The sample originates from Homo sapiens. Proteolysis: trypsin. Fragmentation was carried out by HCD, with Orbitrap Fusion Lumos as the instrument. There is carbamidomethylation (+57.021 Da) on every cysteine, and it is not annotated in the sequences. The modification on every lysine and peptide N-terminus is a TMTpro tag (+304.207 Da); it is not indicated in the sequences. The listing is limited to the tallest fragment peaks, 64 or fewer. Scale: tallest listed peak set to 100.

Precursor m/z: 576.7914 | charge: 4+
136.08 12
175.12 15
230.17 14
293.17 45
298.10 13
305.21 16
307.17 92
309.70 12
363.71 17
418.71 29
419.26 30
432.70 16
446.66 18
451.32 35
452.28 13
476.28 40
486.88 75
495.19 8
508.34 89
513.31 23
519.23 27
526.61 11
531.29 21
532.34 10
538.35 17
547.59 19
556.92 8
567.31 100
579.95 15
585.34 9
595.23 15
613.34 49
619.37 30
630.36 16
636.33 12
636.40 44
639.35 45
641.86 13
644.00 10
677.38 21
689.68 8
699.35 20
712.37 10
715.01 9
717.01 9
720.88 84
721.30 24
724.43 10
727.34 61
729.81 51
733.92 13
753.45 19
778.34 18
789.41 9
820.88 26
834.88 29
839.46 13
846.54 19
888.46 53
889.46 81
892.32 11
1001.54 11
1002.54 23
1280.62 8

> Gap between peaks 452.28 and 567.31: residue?
The gap amounts to 115.03; the matching residue is aspartate (D) at residue mass 115.03.

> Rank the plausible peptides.
1. FDCHYCRDPLQGK	99%

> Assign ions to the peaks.
y1 = 451.32, y2 = 508.34, y3 = 636.40, y5 = 846.54, y8(2+) = 639.35, y9(2+) = 720.88, y10(2+) = 789.41, y10(3+) = 526.61, y11(3+) = 579.95, b1 = 452.28, b2 = 567.31, b3 = 727.34, b4(2+) = 432.70, b8(2+) = 729.81, b8(3+) = 486.88, b9(2+) = 778.34, b9(3+) = 519.23, b10(2+) = 834.88, b10(3+) = 556.92, y3-NH3 = 619.37, y9-NH3(2+) = 712.37, b8-NH3(2+) = 721.30, a3 = 699.35, internal CH = 298.10, internal YCRD = 595.23, immonium Y = 136.08, whole tag = 305.21
Likely also present: GGGHILPYDQPLR/3 at m/z 576.32, with y1 = 175.12, b2 = 419.26, b3 = 476.28, y4 = 513.31, b4 = 613.34, y7 = 888.46, y8 = 1001.54